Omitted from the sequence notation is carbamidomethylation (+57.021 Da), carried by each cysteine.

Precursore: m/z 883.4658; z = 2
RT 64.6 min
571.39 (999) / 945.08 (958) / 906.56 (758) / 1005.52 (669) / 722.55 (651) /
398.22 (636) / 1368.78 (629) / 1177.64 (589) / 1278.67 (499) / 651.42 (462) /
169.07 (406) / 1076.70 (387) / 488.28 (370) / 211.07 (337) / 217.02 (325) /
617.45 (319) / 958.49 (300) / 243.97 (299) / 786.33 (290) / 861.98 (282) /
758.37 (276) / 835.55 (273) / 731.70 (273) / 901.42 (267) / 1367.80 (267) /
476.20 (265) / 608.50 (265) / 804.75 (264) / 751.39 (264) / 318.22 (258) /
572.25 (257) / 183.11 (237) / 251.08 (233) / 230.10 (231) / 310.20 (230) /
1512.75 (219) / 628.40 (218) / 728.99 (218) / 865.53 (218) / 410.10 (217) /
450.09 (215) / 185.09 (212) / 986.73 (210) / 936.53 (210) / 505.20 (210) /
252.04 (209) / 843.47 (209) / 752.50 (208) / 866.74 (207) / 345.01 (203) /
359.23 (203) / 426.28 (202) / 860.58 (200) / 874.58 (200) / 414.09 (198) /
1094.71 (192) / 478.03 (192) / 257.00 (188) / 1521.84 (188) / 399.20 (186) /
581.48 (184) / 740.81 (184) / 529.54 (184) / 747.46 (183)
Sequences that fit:
#1 LMNETTAVALAYGIYK[+8.0142] (prob. 99%)
PTMs: a heavy SILAC label on K16
Elemental formula: C74[13C]6H128N16[15N]2O24S
Precursor mass error: -2.3 ppm
Share of listed intensity explained: 36%
Cleavages seen: 10 of 15
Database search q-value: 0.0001
Precursor neutral mass: 1764.917 Da
Fragment ions: a(2) (217.02), y(2) (318.22), b(3) (359.23), b(4) or y(4) (488.28), b(5)-H2O (571.39), y(5) (651.42), y(6) (722.55), y(7) (835.55), b(8)-NH3 (843.47), b(8) (860.58), precursor-H2O 2+ (874.58), y(8) (906.56), y(9) (1005.52), y(10) (1076.70), y(11) (1177.64), y(12) or b(12) (1278.67), y(14) (1521.84)

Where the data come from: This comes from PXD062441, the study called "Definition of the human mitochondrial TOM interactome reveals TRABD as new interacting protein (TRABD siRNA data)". The sample is from Homo sapiens. Experimental condition: strain: HEK293 Flp-In T-REx; material: whole cell lysate; medium: SILAC DMEM high glucose with 10% dialyzed FBS; time: 72 h after siRNA transfection; silac mix: TRABD siRNA versus non-targeting siRNA. The protein sample was treated with trypsin for digestion. Instrument: Orbitrap Ascend, HCD. The fragment scans are low resolution (about ±0.5 m/z).